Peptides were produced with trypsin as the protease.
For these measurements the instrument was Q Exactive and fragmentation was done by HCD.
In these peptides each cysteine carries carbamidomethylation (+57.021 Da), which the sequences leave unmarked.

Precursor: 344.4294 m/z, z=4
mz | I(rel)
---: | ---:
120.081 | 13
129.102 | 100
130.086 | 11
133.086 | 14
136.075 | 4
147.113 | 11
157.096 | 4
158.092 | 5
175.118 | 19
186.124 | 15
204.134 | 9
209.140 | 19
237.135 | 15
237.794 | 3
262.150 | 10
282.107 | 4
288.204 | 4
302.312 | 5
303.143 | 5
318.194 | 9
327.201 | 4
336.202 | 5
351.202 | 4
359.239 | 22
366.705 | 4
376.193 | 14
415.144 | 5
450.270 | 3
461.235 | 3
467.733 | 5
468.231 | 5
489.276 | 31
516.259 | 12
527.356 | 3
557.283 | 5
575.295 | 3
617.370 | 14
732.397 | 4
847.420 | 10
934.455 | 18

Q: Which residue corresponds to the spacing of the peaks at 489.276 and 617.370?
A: Here the gap is 128.094, a match for lysine (K) with its residue mass of 128.095.

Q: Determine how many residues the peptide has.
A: It contains 13 residues.

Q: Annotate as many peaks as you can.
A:
175.12  y1 +R
262.15  y2 +S
376.19  y3 +N
489.28  y4 +L
617.37  y5 +K
732.40  y6 +D
366.71  y6(2+)
847.42  y7 +D
934.46  y8 +S
467.73  y8(2+)
516.26  y9(2+) +P
557.28  b11(2+)
158.09  y1-17
415.14  internal PSDD
468.23  y8(2+) M+1

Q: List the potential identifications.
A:
* ASGKPSDDKLNSR, 0.99

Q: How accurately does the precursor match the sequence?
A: Error in ppm: -1.0 (calculated m/z 344.4298).